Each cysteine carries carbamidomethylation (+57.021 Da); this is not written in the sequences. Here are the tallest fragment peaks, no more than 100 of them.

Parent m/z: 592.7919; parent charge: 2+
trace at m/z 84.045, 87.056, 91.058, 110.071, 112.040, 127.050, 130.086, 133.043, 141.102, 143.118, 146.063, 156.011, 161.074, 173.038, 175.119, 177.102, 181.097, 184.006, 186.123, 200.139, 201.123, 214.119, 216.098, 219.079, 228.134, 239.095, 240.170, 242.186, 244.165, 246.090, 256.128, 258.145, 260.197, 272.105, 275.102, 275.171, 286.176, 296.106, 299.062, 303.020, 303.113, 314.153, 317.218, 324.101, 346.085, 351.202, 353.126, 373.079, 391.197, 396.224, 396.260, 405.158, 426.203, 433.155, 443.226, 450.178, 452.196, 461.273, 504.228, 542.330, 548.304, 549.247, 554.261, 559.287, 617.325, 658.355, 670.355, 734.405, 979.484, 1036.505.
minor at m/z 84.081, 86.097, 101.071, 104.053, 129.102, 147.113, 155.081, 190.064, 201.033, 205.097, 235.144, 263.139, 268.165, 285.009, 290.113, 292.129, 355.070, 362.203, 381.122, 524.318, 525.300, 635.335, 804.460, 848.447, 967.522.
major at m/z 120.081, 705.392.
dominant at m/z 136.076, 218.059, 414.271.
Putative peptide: GCYVYQPGLK - 0.99
Modified residues: only the fixed ones | Chemical formula: C54H81N13O15S | Precursor mass error: -0.3 ppm | Matched intensity: 65% | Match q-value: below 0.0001 | Observed mass: 1183.569 Da | Order not fixed by the main ion series: G1-C2
Assigned peaks: 84.045 imm Q-NH3, 84.081 imm K-NH3, 86.097 imm L/I, 101.071 imm Q, 129.102 y_1-H2O, 130.086 y_1-NH3, 133.043 imm C(cam), 136.076 imm Y, 147.113 y_1, 155.081 internal-PG, 190.064 a_2, 218.059 b_2, 235.144 internal-YV-CO, 242.186 y_2-H2O, 260.197 y_2, 263.139 internal-YV, 268.165 internal-PGL, 292.129 internal-YQ, 296.106 internal-CY-CO, 317.218 y_3, 324.101 internal-CY, 353.126 a_3, 381.122 b_3, 391.197 internal-VYQ, 396.224 internal-QPGL, 396.260 y_4-H2O, 414.271 y_4, 426.203 internal-YVY, 525.300 y_5-NH3, 542.330 y_5, 554.261 internal-YVYQ, 705.392 y_6, 804.460 y_7, 967.522 y_8

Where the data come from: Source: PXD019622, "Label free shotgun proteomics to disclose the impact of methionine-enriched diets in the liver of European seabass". Sampled organism(s): Dicentrarchus labrax. Proteolysis: trypsin. For these measurements the instrument was Q Exactive.